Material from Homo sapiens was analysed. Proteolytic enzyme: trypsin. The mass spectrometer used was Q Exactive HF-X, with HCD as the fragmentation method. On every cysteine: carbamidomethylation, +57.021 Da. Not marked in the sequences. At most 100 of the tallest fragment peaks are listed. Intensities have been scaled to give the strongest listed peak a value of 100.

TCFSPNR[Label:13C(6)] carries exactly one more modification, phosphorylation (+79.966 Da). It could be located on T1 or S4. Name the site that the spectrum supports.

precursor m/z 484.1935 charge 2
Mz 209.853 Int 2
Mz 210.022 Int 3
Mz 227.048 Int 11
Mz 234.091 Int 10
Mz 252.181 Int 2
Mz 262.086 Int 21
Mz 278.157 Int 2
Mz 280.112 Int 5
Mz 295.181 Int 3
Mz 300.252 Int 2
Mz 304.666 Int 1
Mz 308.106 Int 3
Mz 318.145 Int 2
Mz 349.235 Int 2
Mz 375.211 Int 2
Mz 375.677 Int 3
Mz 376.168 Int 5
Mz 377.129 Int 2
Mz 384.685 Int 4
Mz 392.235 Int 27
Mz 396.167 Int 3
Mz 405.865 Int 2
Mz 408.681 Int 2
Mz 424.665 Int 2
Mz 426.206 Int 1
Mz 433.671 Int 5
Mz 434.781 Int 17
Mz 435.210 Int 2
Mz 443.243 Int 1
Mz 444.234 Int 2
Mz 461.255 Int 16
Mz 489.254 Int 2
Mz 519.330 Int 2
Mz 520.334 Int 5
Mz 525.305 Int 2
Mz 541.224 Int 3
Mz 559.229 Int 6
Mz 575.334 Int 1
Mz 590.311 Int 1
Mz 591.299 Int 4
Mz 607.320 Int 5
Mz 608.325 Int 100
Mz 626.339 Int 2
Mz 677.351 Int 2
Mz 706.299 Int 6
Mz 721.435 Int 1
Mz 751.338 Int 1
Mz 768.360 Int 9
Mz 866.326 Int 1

Site: S4. Peptide: TCFS[Phospho]PNR[Label:13C(6)]. The observation of b2 at 262.086, y4 at 559.229 and y5 at 706.299 is consistent with S4 and inconsistent with T1.

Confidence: 99%
Ion assignments: a2 (234.09) | b2 (262.09) | y2-NH3 (278.16) | CF-CO internal (280.11) | y2 (295.18) | y5-H3PO4^2 (304.67) | CF internal (308.11) | y3-NH3 (375.21) | y6-H3PO4^2 (384.69) | y3 (392.24) | y6-H2O^2 (424.67) | y6^2 (433.67) | precursor-H3PO4^2 (435.21) | y4-H3PO4 (461.26) | y4-H2O (541.22) | y4 (559.23) | y5-H3PO4 (608.33) | y5 (706.30) | y6-H3PO4 (768.36) | y6 (866.33)